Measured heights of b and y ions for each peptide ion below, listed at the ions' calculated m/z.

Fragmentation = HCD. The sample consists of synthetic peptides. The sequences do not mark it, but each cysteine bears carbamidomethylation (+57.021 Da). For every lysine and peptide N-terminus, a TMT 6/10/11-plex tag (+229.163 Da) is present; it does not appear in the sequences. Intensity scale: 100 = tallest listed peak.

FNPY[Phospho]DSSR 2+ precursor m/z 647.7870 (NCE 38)
175.119 41 y1
262.151 16 y2
349.183 100 y3
377.239 42 b1
402.650 2 y6(2+)
464.210 5 y4
491.282 86 b2
588.334 3 b3
707.240 1 y5
804.292 27 y6
831.364 4 b4
918.335 12 y7
946.391 20 b5
1033.423 3 b6
1120.455 7 b7

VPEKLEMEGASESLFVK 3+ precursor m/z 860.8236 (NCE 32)
329.239 100 b1
376.276 52 y1
456.800 10 b4(2+)
475.344 26 y2
513.342 9 b5(2+)
577.863 33 b6(2+)
622.413 40 y3
643.383 19 b7(2+)
707.904 41 b8(2+)
735.497 13 y4
736.415 19 b9(2+)
771.934 31 b10(2+)
815.450 19 b11(2+)
822.529 34 y5
879.971 31 b12(2+)
923.487 33 b13(2+)
951.571 9 y6
980.029 14 b14(2+)
1013.568 10 y14(2+)
1038.603 17 y7
1053.563 16 b15(2+)
1103.098 8 b16(2+)
1109.640 6 y8
1126.616 89 y16(2+)
1166.662 9 y9
1295.704 7 y10
1426.745 5 y11

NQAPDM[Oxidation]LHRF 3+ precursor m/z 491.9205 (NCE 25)
230.127 9 y3(2+)
286.669 3 y4(2+)
322.187 19 y2
344.213 5 b1
360.187 23 y5(2+)
417.700 3 y6(2+)
459.246 37 y3
466.226 89 y7(2+)
472.272 89 b2
501.745 5 y8(2+)
543.309 100 b3
572.330 21 y4
576.787 10 b8(2+)
719.366 10 y5
755.389 23 b5
834.393 13 y6
902.424 8 b6
931.445 43 y7
1015.508 4 b7

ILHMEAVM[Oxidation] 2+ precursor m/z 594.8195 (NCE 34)
166.053 22 y1
265.122 15 y2
336.159 2 y3
343.254 7 b1
362.723 12 b4(2+)
427.244 74 b5(2+)
456.338 13 b2
462.762 100 b6(2+)
512.297 9 b7(2+)
593.397 27 b3
724.438 8 b4
853.480 13 b5
924.517 9 b6
1023.586 3 b7

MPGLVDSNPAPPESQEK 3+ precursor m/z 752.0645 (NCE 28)
361.211 7 b1
376.276 7 y1
473.756 10 y6(2+)
505.318 7 y2
515.285 2 b3
628.369 17 b4
633.377 3 y3
720.409 5 y4
727.437 13 b5
842.464 8 b6
849.452 2 y5
929.496 5 b7
946.504 10 y6
947.491 5 y16(2+)
1043.539 100 b8
1114.594 2 y8
1140.592 3 b9
1211.629 38 b10

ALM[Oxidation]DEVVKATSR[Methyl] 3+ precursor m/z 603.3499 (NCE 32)
189.135 31 y1
276.167 2 y2
301.207 13 b1
377.214 3 y3
403.258 5 y5(2+)
414.291 10 b2
448.251 5 y4
452.793 7 y6(2+)
502.327 27 y7(2+)
561.327 7 b3
566.848 100 y8(2+)
624.361 12 y9(2+)
676.354 22 b4
680.899 13 b8(2+)
697.879 4 y10(2+)
716.418 6 b9(2+)
754.421 3 y11(2+)
766.942 6 b10(2+)
805.396 6 b5
810.458 11 b11(2+)
904.465 2 b6

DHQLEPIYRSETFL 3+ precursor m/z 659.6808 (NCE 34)
132.102 8 y1
241.632 7 b2(2+)
279.170 6 y2
305.661 100 b3(2+)
345.197 21 b1
362.203 18 b4(2+)
426.724 14 b5(2+)
475.251 3 b6(2+)
482.256 51 b2
563.301 1 y9(2+)
610.315 25 b3
691.375 1 b9(2+)
723.399 7 b4
752.394 1 y6
799.412 6 b11(2+)
849.936 4 b12(2+)
852.441 10 b5
915.457 8 y7
1028.541 4 y8
1125.594 34 y9
1254.636 5 y10
1367.721 1 y11

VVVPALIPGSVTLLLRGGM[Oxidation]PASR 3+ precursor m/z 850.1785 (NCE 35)
175.119 15 y1
262.151 2 y2
329.239 56 b1
424.214 5 y8(2+)
428.307 79 b2
430.241 8 y4
527.375 100 b3
537.298 2 y10(2+)
691.319 5 y7
695.465 23 b5
808.549 32 b6
814.451 11 y16(2+)
870.993 2 y17(2+)
921.633 31 b7
927.535 3 y18(2+)
929.608 5 b16(2+)
963.054 2 y19(2+)
1011.580 55 y20(2+)
1061.114 13 y21(2+)
1110.648 15 y22(2+)
1187.708 3 b22(2+)
1627.895 2 y16